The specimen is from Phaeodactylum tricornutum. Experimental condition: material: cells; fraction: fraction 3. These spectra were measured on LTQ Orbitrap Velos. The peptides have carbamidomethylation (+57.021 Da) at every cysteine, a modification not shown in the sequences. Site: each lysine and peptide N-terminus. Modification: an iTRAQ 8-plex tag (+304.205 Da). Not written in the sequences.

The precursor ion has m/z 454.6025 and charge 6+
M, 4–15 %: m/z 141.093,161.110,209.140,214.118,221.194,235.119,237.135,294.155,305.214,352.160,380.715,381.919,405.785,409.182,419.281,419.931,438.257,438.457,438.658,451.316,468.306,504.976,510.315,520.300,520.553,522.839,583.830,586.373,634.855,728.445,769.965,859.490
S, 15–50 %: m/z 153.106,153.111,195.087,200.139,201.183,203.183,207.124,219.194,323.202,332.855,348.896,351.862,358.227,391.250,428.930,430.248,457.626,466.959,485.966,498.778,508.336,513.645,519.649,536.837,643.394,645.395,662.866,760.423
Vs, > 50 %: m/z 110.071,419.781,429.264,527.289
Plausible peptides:
  TKPHVNIGTIGHVDHGK [99%]
PTMs: only the fixed ones
Calculated monoisotopic mass: 2721.5806 Da
Intensity explained: 69%
Bond coverage: 15 of 16
Measured neutral mass: 2721.571 Da
What each peak is:
imm(H)	110.071
internal GH	195.087
internal PH-CO	207.124
internal HV-CO	209.140
internal VN	214.118
internal PH	235.119
internal HV	237.135
internal GHV	294.155
whole tag	305.214
y3^2+	323.202
y6^3+	332.855
y7^3+	351.862
internal HVD	352.160
b4^3+	358.227
y4^2+	380.715
b5^3+	391.250
internal GHVD	409.182
b2^2+	419.781
b6^3+	429.264
y5^2+	430.248
y1	451.316
b7^3+	466.959
b3^2+	468.306
b8^3+	485.966
y6^2+	498.778
y2	508.336
b9^3+	519.649
y7^2+	527.289
b4^2+	536.837
y8^2+	583.830
b5^2+	586.373
b6^2+	643.394
y3	645.395
y10^2+	662.866
b8^2+	728.445
y4	760.423
b9-H2O^2+	769.965
y5	859.490